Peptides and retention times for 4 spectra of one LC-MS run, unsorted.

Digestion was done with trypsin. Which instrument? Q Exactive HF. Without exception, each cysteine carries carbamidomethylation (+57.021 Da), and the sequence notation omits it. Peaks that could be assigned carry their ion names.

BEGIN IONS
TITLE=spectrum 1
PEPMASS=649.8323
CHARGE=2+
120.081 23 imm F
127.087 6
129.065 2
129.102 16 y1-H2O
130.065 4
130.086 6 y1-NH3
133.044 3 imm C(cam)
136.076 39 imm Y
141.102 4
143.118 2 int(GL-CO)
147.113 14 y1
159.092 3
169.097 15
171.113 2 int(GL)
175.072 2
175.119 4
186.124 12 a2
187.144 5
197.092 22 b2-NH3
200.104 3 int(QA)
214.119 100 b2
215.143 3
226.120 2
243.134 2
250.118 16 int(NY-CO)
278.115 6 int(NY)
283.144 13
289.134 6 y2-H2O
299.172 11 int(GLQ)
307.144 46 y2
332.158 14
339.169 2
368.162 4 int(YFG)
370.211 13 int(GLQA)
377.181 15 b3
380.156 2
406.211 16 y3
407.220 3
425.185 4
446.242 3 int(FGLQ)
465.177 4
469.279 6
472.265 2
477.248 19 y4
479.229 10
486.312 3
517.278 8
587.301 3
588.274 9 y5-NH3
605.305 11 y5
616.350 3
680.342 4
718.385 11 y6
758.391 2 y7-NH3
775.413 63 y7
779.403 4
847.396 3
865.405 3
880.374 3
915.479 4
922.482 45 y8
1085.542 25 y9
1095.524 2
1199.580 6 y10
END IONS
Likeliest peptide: VNYFGLQAVCK
Assignment confidence: confident
Elution time: 68.8 minutes

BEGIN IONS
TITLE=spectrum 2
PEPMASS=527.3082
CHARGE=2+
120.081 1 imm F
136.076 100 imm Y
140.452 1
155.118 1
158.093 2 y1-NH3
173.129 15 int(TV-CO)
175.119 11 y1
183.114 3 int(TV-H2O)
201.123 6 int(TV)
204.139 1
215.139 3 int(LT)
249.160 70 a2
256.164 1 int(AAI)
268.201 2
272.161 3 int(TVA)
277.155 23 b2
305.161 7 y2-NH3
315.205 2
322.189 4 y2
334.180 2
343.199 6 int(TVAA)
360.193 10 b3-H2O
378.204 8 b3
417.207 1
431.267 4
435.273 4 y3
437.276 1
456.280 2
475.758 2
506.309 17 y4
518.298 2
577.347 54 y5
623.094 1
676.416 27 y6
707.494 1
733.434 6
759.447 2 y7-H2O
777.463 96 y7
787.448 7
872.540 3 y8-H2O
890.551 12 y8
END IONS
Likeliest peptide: YLTVAAIFR
Assignment confidence: confident
Elution time: 88.9 minutes

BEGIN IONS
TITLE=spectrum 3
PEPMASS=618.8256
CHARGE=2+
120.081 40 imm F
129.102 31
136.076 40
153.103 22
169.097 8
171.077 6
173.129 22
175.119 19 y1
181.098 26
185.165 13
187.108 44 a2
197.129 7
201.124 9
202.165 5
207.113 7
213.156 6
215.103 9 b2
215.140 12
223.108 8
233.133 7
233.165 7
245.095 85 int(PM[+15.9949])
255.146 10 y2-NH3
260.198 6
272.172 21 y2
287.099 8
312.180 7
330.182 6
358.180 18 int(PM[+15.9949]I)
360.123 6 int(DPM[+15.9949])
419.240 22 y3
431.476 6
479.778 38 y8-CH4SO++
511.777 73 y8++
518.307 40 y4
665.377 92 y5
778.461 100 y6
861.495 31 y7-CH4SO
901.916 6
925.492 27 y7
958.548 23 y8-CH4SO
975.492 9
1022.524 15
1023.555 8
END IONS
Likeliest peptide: VDPM[+15.9949]IFVFPR
Assignment confidence: confident
Elution time: 92.2 minutes

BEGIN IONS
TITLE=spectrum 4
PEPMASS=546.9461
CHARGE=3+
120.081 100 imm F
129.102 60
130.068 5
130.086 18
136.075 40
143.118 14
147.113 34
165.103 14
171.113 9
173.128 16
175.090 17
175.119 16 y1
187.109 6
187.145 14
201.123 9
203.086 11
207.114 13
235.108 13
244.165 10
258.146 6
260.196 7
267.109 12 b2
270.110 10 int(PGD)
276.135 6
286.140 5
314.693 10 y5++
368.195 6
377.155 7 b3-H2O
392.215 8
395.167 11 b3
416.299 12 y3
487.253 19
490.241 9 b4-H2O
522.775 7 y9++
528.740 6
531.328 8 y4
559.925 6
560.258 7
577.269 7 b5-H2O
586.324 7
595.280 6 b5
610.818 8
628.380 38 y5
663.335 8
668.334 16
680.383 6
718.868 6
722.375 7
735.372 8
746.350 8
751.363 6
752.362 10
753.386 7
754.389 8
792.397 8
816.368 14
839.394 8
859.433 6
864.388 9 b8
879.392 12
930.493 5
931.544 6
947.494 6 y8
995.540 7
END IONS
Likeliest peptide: EHQISPGDFPDIKR
Assignment confidence: confident
Elution time: 40.1 minutes